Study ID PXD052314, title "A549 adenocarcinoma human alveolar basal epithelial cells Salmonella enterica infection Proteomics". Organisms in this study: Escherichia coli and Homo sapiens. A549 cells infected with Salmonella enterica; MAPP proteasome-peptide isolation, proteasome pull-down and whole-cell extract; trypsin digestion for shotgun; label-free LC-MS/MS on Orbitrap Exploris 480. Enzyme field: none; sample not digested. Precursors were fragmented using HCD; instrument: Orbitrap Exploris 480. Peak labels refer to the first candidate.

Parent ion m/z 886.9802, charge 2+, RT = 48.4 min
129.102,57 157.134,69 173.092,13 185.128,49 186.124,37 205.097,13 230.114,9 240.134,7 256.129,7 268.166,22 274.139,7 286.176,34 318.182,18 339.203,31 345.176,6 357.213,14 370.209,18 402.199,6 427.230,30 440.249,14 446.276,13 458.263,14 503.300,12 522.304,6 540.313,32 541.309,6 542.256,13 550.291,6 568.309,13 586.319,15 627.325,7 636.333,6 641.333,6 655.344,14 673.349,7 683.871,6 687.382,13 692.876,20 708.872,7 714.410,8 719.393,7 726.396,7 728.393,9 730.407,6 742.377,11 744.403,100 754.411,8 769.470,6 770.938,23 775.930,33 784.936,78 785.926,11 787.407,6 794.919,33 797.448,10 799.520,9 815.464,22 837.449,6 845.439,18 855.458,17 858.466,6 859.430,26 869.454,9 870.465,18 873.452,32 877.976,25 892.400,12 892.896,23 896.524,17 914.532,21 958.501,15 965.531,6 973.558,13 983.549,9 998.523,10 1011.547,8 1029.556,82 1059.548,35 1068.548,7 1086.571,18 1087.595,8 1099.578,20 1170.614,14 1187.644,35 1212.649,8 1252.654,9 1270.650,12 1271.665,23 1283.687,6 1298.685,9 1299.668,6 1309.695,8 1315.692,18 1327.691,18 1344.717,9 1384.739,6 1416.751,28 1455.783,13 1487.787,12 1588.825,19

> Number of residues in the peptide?
Residue count: 17.

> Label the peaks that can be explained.
m/z 205.097: y1 +W
m/z 318.182: y2 +L
m/z 446.276: y3 +K
m/z 503.300: y4 +G
m/z 687.382: y6 +PS
m/z 744.403: y7 +G
m/z 859.430: y8 +D
m/z 958.501: y9 +V
m/z 1059.548: y10 +T
m/z 1187.644: y11 +K
m/z 1315.692: y12 +Q
m/z 1416.751: y13 +T
m/z 708.872: y13++
m/z 1487.787: y14 +A
m/z 1588.825: y15 +T
m/z 794.919: y15++
m/z 185.128: b2 +AI
m/z 286.176: b3 +T
m/z 357.213: b4 +A
m/z 458.263: b5 +T
m/z 586.319: b6 +Q
m/z 714.410: b7 +K
m/z 815.464: b8 +T
m/z 914.532: b9 +V
m/z 1029.556: b10 +D
m/z 1086.571: b11 +G
m/z 1327.691: b14 +PSG
m/z 1455.783: b15 +K
m/z 728.393: b15++
m/z 784.936: b16++ +L
m/z 726.396: y7-H2O
m/z 1170.614: y11-NH3
m/z 1298.685: y12-NH3
m/z 268.166: b3-H2O
m/z 339.203: b4-H2O
m/z 440.249: b5-H2O
m/z 568.309: b6-H2O
m/z 797.448: b8-H2O
m/z 896.524: b9-H2O
m/z 1011.547: b10-H2O
m/z 1252.654: b13-H2O
m/z 627.325: b13-NH3++
m/z 655.344: b14-H2O++
m/z 719.393: b15-H2O++
m/z 775.930: b16-H2O++
m/z 157.134: a2
m/z 877.976: parent-H2O++
m/z 173.092: int TA
m/z 186.124: int GK
m/z 230.114: int TQ
m/z 256.129: int TAT-H2O
m/z 274.139: int TAT
m/z 370.209: int PSGK
m/z 402.199: int TATQ

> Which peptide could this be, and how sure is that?
1) AITATQKTVDGPSGKLW, probability 0.99

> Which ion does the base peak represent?
Peak m/z 744.403 -> y7: the last 7 residues (GPSGKLW), charge 1+.